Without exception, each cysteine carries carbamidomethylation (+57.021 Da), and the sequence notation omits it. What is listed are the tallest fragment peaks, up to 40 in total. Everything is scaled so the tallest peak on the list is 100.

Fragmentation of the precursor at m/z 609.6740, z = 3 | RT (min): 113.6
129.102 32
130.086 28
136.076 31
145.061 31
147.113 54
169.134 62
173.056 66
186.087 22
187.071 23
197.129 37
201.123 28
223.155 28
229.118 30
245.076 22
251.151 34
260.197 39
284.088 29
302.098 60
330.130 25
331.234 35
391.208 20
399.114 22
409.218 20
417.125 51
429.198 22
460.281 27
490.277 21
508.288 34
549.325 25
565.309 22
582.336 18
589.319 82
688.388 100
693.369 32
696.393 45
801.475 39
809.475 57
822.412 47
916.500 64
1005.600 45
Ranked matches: {"HIGTVGQEPVLFSTTIK": 0.99}
Modifications: none; Elemental formula: C83H135N21O25; Mass error: +3.5 ppm; Share of listed intensity explained: 39%; Bond coverage: 11 of 16; From protein: ABC transmembrane type-1 domain-containing protein (haf-3, O17895)
Annotated peaks:
m/z 147.113: y1
m/z 260.197: y2
m/z 549.325: y5
m/z 696.393: y6
m/z 809.475: y7
m/z 1005.600: y9
m/z 251.151: b2
m/z 409.218: b4
m/z 508.288: b5
m/z 565.309: b6
m/z 693.369: b7
m/z 822.412: b8
m/z 129.102: y1-H2O
m/z 130.086: y1-NH3
m/z 391.208: b4-H2O
m/z 490.277: b5-H2O
m/z 223.155: a2
Probably mixed in: DGEDLVEEALK (2+, m/z 609.30): b2 173.056, b3 302.098, y3 331.234, b4 417.125, y5 589.319, y6 688.388, y7 801.475, y8 916.500

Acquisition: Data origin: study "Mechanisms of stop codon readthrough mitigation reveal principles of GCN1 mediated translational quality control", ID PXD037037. The study covers Caenorhabditis elegans and Homo sapiens. Protease: trypsin. Precursors were fragmented using HCD; instrument: Q Exactive HF.